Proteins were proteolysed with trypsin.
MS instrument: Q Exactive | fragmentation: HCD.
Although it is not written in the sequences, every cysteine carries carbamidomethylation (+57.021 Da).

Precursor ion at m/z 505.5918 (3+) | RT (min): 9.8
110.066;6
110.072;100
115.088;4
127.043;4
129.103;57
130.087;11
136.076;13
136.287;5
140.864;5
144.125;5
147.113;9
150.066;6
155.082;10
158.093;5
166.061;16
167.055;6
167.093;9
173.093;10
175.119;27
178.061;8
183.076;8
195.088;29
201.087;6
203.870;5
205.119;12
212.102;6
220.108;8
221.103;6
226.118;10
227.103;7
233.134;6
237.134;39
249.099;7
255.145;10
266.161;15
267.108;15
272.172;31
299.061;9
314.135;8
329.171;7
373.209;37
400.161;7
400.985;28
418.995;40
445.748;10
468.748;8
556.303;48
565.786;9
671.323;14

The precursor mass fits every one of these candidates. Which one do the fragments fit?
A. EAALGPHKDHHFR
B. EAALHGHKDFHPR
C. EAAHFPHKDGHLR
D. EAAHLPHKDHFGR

B, sequence EAALHGHKDFHPR. Per candidate, the matched b and y ions number 3 for A, 8 for B, 2 for C and 2 for D.

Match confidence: 0.99
Peak labels:
110.072 → immonium H
158.093 → y1-NH3
173.093 → a2
175.119 → y1
183.076 → b2-H2O
201.087 → b2
205.119 → y3 2+
255.145 → y2-NH3
272.172 → y2
400.161 → internal-DFH
468.748 → y7 2+
556.303 → y4
565.786 → y9 2+
671.323 → y5